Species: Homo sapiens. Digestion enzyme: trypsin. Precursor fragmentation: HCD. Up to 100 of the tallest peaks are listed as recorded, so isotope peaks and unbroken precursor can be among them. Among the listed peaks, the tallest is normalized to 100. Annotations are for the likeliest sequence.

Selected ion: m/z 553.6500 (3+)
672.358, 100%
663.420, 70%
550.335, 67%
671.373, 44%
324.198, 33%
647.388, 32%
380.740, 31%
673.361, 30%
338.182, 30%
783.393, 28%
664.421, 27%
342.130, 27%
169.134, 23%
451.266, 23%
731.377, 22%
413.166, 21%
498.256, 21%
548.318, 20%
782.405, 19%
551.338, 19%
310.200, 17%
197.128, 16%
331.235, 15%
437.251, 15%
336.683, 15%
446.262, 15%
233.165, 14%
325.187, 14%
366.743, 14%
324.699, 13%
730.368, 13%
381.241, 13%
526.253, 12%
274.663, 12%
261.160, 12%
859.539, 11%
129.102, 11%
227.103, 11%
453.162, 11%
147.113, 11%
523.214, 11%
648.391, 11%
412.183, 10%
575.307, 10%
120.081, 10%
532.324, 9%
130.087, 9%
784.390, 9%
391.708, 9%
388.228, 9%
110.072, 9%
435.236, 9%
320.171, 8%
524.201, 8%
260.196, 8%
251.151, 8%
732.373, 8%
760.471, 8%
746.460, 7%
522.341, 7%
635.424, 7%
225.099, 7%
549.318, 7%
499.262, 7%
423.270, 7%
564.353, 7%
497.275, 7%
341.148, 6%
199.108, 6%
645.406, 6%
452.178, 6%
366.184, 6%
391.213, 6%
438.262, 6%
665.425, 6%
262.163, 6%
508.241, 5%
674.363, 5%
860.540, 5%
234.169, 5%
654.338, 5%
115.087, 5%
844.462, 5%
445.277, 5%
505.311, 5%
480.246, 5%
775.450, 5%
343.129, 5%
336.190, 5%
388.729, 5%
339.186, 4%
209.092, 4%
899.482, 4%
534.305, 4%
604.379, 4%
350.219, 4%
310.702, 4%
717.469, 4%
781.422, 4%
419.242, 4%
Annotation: 147.113 -> y1 +K, 260.196 -> y2 +L, 331.235 -> y3 +A, 446.262 -> y4 +N(+0.98), 575.307 -> y5 +E, 672.358 -> y6 +P, 336.683 -> y6++, 899.482 -> y8 +VQ, 338.182 -> b3 +ISH, 451.266 -> b4 +L, 550.335 -> b5 +V, 663.420 -> b6 +L, 760.471 -> b7 +P, 380.740 -> b7++, 859.539 -> b8 +V, 129.102 -> y1-H2O, 130.087 -> y1-NH3, 654.338 -> y6-H2O, 782.405 -> y7-H2O, 783.393 -> y7-NH3, 391.708 -> y7-H2O++, 320.171 -> b3-H2O, 532.324 -> b5-H2O, 645.406 -> b6-H2O, 423.270 -> a4, 522.341 -> a5, 635.424 -> a6, 169.134 -> int. PV-CO, 197.128 -> int. PV, 199.108 -> int. PE-CO, 209.092 -> int. PE-H2O, 225.099 -> int. SH, 227.103 -> int. PE, 251.151 -> int. HL, 325.187 -> int. PVQ, 342.130 -> int. PEN(+0.98), 350.219 -> int. HLV, 413.166 -> int. PEN(+0.98)A, 437.251 -> int. SHLV, 526.253 -> int. PEN(+0.98)AL, 110.072 -> imm. H, 339.186 -> b3 13C, 381.241 -> b7++ 13C, 551.338 -> b5 13C, 664.421 -> b6 13C, 665.425 -> b6 13C2, 673.361 -> y6 13C, 674.363 -> y6 13C2, 784.390 -> y7-NH3 13C, 860.540 -> b8 13C
Plausible peptides:
#1 ISHLVLPVQPEN(+0.98)ALK | 90%
Calculated mass: 1657.9403 Da
Error: -7.3 ppm
Source protein: Torsin-1A-interacting protein 1 (TOR1AIP1, Q5JTV8)
Protein's organism: Homo sapiens